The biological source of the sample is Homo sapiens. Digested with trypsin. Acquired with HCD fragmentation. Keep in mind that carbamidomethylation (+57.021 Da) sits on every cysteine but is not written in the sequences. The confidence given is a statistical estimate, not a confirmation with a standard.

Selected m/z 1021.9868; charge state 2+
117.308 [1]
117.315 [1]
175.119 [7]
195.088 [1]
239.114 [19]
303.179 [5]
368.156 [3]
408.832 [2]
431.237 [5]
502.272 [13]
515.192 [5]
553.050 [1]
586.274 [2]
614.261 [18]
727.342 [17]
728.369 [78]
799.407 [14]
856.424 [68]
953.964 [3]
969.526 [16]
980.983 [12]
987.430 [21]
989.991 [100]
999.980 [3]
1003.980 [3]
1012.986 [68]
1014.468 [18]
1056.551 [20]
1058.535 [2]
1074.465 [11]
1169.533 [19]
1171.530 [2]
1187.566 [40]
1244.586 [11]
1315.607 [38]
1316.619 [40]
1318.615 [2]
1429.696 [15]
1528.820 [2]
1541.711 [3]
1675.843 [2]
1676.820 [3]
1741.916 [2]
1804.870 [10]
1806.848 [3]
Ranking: {"HTEM(+15.99)VLEMSIGAPEAQQR": "high"}
Formula: C84H139N25O30S2; Mass error: +1.4 ppm; Explained intensity: 92%; Source protein: Surfactant protein C (SFTPC, P11686); Position in protein: 64-81; Species: Homo sapiens; Measured neutral mass: 2041.959 Da; Residues the ladder does not order: H1-T2, E7-M8, P13-E14
Peak labels:
mz,ion
175.119,y1
239.114,b2
303.179,y2
368.156,b3
431.237,y3
502.272,y4
515.192,b4
614.261,b5
727.342,b6
728.369,y6
799.407,y7
856.424,y8
969.526,y9
987.430,b8
989.991,p-CH4SO++
1012.986,p-H2O++
1056.551,y10
1074.465,b9
1169.533,b10-H2O
1187.566,b10
1244.586,b11
1315.607,b12
1316.619,y12
1429.696,y13
1541.711,b14
1675.843,y15
1804.870,y16